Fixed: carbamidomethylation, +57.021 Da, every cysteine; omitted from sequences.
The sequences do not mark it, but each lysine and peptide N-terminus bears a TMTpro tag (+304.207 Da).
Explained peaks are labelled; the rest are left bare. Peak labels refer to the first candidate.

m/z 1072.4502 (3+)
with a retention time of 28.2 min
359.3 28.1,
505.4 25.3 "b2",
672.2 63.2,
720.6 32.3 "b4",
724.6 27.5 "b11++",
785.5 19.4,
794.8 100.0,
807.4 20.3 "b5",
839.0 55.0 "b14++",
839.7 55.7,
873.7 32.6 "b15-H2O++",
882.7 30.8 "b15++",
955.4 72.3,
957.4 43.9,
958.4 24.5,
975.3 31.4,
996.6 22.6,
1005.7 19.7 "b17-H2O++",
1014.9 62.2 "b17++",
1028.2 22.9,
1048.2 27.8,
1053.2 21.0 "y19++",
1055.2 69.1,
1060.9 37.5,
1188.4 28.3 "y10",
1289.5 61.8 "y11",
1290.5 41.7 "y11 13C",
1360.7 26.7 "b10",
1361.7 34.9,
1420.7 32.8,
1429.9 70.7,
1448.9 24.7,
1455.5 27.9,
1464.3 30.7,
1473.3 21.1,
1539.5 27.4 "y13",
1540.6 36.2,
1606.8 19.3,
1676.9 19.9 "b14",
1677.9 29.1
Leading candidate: SISQSSTDSYSSAASYTDSSDDETS(ph)PR
ID confidence: long shot, 30%
Alternative assignments: SISQSSTDSYSSAASYTDSS(ph)DDETSPR, long shot, 25%; SISQSSTDSYSSAASYTDS(ph)SDDETSPR, long shot, 20%; SISQSSTDSYSSAASYTDSSDDET(ph)SPR, long shot, 10%
These differ only in where the modification sits.
Organism: Mus musculus; Observed mass: 3214.329 Da

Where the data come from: Sample organism: Mus musculus. Protease: trypsin. Ions fragmented via CID. Fragments were measured at unit resolution, so match them within 0.5 m/z.